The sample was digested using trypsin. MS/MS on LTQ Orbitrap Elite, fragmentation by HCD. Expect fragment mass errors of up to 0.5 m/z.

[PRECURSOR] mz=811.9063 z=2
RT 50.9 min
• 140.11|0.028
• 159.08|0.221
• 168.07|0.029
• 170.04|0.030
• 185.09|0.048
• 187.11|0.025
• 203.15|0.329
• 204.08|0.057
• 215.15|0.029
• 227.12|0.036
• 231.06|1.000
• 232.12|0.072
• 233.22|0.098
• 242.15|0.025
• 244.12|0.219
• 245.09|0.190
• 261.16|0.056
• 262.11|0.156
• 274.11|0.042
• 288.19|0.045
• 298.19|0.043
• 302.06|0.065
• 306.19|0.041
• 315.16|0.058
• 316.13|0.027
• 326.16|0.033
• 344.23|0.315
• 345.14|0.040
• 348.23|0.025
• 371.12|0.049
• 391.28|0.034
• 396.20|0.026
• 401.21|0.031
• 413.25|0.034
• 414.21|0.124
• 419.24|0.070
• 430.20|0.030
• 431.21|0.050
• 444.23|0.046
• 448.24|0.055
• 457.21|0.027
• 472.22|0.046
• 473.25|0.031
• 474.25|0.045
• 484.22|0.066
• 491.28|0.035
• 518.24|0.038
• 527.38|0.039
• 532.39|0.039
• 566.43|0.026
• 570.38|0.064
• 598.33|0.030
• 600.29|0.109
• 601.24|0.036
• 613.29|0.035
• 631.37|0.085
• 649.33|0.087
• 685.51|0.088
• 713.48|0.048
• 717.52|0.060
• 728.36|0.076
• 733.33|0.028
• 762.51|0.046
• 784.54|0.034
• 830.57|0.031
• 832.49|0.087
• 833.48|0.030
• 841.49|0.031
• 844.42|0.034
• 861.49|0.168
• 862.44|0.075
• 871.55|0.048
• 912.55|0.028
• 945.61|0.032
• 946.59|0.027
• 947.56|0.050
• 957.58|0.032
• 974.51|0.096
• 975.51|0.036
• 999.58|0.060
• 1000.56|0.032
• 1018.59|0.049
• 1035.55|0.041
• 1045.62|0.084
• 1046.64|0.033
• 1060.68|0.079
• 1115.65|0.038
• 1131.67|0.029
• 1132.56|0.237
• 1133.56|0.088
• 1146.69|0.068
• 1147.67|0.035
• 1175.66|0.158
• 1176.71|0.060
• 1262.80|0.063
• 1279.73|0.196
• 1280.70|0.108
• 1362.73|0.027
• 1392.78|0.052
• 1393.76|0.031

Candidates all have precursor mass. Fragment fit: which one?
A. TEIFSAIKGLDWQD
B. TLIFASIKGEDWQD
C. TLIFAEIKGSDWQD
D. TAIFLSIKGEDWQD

Which one? A, TEIFSAIKGLDWQD. Matches (b and y ions) = 20 for A, 5 for B, 6 for C and 4 for D.

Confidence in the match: confident, 99%
Peak labels: 159.08 [Imm-W] | 203.15 [a2] | 231.06 [b2] | 244.12 [y2-H2O] | 262.11 [y2] | 326.16 [b3-H2O] | 344.23 [b3] | 430.20 [y3-H2O] | 448.24 [y3] | 491.28 [b4] | 631.37 [b6-H2O] | 649.33 [b6] | 733.33 [y6] | 762.51 [b7] | 844.42 [y7-NH3] | 861.49 [y7] | 862.44 [y7 isotope] | 947.56 [b9] | 957.58 [y8-NH3] | 974.51 [y8] | 975.51 [y8 isotope] | 1045.62 [y9] | 1046.64 [y9 isotope] | 1060.68 [b10] | 1115.65 [y10-NH3] | 1132.56 [y10] | 1133.56 [y10 isotope] | 1175.66 [b11] | 1176.71 [b11 isotope] | 1279.73 [y11] | 1280.70 [y11 isotope] | 1392.78 [y12] | 1393.76 [y12 isotope]